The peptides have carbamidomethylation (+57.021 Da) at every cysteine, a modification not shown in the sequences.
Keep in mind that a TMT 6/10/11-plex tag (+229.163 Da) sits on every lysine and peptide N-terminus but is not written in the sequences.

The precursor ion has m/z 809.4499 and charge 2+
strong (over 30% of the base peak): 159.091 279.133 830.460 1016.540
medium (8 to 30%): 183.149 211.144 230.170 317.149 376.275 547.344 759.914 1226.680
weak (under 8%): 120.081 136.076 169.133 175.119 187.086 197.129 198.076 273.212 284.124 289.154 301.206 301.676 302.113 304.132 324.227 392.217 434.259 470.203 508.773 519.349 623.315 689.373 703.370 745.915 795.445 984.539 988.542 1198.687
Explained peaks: [(279.13, "y2"), (392.22, "y3"), (434.26, "b2"), (547.34, "b3"), (830.46, "b6"), (1016.54, "b7"), (1226.68, "b9"), (519.35, "a3"), (988.54, "a7"), (1198.69, "a9"), (183.15, "internal LP-CO"), (211.14, "internal LP"), (284.12, "internal PGE"), (324.23, "internal PII"), (470.20, "internal PGEW"), (120.08, "immonium F"), (136.08, "immonium Y"), (159.09, "immonium W"), (230.17, "whole tag")]
Peptide: GFLPGEWPIIPY (prob. 0.99)
Mods: only the fixed ones
Formula: C79[13C]4H117N14[15N]O18
Monoisotopic mass: 1616.8806 Da
Matched intensity: 75%
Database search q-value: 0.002
Specificity: one end was not made by the enzyme

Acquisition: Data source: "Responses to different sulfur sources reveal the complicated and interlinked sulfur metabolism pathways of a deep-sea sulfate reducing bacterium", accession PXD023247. Taxon: Oceanidesulfovibrio marinus. Recorded for this sample: run type: fraction series; strain: CS1; material: cells. Cleavage enzyme: trypsin. These are HCD spectra acquired on Q Exactive Plus.